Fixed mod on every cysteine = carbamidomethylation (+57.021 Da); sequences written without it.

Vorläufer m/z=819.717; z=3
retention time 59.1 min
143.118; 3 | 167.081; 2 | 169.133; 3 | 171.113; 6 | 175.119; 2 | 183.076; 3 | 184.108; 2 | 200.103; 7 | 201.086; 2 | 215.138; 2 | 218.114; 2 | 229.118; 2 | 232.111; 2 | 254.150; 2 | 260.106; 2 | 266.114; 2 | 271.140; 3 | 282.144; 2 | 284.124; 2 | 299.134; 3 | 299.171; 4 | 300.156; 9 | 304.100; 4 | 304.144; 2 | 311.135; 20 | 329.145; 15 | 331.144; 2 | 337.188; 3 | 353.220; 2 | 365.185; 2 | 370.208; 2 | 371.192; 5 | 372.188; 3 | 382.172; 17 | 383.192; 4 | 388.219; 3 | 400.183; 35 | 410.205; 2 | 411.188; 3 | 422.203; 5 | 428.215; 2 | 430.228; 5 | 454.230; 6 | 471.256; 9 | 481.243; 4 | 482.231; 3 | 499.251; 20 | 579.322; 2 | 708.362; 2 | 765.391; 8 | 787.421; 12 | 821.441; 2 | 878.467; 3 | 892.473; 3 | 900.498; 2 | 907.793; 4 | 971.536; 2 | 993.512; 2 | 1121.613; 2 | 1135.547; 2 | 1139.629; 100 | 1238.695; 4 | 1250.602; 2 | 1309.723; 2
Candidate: unassigned

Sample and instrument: Sample source (organism): Bos taurus. Sample details: material: anterior pituitary; time: 21 weeks of age. Digest: trypsin. The measurements used Q Exactive HF as the mass spectrometer and HCD for fragmentation.